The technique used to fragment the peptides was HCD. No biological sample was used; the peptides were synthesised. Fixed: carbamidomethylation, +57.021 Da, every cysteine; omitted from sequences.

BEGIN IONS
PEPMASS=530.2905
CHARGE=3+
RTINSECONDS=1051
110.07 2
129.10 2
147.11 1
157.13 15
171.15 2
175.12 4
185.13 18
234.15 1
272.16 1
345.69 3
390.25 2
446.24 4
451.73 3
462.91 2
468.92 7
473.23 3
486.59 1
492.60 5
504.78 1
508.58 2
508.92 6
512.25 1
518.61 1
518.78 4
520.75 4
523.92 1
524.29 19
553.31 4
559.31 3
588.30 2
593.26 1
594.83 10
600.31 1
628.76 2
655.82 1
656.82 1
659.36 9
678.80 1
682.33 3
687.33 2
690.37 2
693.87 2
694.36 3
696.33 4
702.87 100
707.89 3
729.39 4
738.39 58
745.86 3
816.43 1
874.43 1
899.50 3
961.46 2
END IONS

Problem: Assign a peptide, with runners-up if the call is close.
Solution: IASEASRLAHYSKR
Confidence in the match: high
Runners-up: n/a

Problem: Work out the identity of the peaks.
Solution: 110.07 immonium H | 157.13 a2+ | 175.12 y1+ | 185.13 b2+ | 272.16 b3+ | 345.69 y5++ | 390.25 y3+ | 468.92 y12+++ | 492.60 y13+++ | 518.78 b10++ | 524.29 precursor-H2O+++ | 553.31 y4+ | 559.31 y9++ | 594.83 y10++ | 600.31 b11++ | 659.36 y11++ | 690.37 y5+ | 693.87 y12-H2O++ | 694.36 y12-NH3++ | 702.87 y12++ | 729.39 y13-H2O++ | 738.39 y13++ | 899.50 b9+